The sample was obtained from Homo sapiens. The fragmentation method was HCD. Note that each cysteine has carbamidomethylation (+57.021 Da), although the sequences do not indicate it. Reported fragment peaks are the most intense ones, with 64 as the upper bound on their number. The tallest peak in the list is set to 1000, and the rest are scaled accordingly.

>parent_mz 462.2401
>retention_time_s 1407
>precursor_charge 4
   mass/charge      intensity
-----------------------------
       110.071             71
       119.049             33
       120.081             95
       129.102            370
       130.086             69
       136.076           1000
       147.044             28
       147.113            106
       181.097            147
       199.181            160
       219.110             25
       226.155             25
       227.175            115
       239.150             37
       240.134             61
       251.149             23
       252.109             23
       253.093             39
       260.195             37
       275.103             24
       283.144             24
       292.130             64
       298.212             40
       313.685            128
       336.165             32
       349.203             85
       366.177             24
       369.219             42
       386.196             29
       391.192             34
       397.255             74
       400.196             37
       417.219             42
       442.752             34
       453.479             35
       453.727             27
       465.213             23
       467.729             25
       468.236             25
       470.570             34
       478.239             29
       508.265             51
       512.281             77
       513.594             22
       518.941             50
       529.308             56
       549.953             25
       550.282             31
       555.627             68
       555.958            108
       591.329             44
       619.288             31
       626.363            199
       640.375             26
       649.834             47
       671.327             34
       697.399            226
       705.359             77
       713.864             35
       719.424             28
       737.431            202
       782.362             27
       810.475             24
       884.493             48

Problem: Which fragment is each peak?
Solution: 147.113: y1 +K; 260.195: y2 +L; 397.255: y3 +H; 512.281: y4 +D; 640.375: y5 +K; 737.431: y6 +P; 369.219: y6 2+; 884.493: y7 +F; 442.752: y7 2+; 649.834: y11 2+; 713.864: y12 2+ +Q; 518.941: y13 3+ +K; 292.130: b2 +YQ; 400.196: b7 2+; 129.102: y1-H2O; 130.086: y1-NH3; 719.424: y6-H2O; 275.103: b2-NH3; 782.362: b7-NH3; 391.192: b7-H2O 2+; 226.155: int(PK); 251.149: int(HL); 252.109: int(GGH); 253.093: int(DH); 366.177: int(DHL); 478.239: int(PKDH); 110.071: Imm-H; 120.081: Imm-F; 136.076: Imm-Y

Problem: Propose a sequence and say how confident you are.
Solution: YQKQGGHYFPKDHLK (0.99)

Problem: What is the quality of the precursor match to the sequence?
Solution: Theory gives m/z 462.2403; the error is then -0.5 ppm.

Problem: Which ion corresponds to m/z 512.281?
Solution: m/z 512.281: y4, the last 4 residues (DHLK), charge 1+.